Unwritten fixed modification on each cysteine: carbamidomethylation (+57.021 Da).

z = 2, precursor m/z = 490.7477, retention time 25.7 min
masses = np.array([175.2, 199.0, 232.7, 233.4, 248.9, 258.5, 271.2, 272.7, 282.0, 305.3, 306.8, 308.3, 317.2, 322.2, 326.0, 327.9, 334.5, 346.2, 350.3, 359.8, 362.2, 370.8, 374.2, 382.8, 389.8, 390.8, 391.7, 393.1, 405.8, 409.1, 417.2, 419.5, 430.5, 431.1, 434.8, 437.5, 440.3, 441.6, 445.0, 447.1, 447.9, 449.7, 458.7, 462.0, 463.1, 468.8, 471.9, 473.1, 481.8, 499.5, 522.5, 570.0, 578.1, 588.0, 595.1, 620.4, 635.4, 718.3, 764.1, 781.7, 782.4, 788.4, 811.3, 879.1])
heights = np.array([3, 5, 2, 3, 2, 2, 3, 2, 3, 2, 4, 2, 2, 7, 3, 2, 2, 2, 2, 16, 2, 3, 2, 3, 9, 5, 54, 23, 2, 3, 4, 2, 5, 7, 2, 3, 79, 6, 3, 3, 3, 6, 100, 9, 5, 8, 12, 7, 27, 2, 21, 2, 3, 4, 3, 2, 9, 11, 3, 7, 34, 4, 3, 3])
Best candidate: TPM[Oxidation]LEAFR
Probability correct: 99%
Mods: oxidation on M3 | Chemical formula: C43H69N11O13S | Bonds covered: 7 of 7 | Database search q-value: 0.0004 | From protein: Cell division protein FtsZ (ftsZ, A0A2T5IR51) | Observed mass: 979.481 Da | Order not fixed by the main ion series: none
Annotation:
- 175.2: y1
- 199.0: b2
- 322.2: y2
- 346.2: b3
- 391.7: y6 2+
- 393.1: y3
- 440.3: y7 2+
- 481.8: parent-H2O 2+
- 522.5: y4
- 635.4: y5
- 782.4: y6
- 788.4: b7-H2O

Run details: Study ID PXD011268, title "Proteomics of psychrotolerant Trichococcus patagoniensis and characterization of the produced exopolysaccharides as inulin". Taxonomy: Trichococcus patagoniensis. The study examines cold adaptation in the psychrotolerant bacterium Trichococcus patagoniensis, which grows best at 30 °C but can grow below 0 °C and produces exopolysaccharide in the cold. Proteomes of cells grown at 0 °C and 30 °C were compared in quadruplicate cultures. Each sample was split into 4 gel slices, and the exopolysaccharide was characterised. Digested with trypsin. The mass spectrometer used was LTQ Orbitrap, with CID as the fragmentation method. Expect fragment mass errors of up to 0.5 m/z.